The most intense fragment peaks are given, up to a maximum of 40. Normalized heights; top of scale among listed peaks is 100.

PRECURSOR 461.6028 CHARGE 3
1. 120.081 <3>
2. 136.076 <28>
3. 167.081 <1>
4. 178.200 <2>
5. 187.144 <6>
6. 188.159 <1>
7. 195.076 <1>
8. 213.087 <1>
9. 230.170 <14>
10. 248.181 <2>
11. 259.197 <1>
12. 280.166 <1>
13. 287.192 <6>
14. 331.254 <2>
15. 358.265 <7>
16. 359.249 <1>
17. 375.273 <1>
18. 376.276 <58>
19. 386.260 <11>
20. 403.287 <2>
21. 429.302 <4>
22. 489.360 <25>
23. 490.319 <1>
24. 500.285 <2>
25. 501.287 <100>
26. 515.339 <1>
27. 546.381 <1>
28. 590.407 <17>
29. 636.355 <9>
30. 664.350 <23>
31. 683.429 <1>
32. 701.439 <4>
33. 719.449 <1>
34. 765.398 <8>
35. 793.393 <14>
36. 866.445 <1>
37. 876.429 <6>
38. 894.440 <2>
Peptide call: [TMT6plex]-GVDYETLK[TMT6plex] [99%]
Chemical formula: C57[13C]8H105N11[15N]2O19
Calculated mass: 1381.7859 Da
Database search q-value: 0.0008
Taxon: Mus musculus
Observed mass: 1381.787 Da
Order not shown by the fragments: none
Peak assignments:
136.076 → Y immonium
230.170 → whole tag
259.197 → a1
287.192 → b1
358.265 → a2
359.249 → y1-NH3
376.276 → y1
386.260 → b2
489.360 → y2
501.287 → b3
590.407 → y3
636.355 → a4
664.350 → b4
701.439 → y4-H2O
719.449 → y4
765.398 → a5
793.393 → b5
866.445 → a6
876.429 → b6-H2O
894.440 → b6

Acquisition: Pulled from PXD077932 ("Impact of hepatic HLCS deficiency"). Species sampled: Mus musculus. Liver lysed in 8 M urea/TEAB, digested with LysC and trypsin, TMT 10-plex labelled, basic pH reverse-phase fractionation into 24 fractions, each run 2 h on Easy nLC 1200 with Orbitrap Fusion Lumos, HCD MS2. The sample: run type: fraction series; material: liver; genotype: Hlcs floxed; time: 24 h fasted; tmt mix: eGFP-injected control and iCre-injected Hlcs liver knockout; fraction: 1. Proteolysis was carried out with trypsin. Spectra were acquired by HCD fragmentation; the instrument was Orbitrap Fusion Lumos.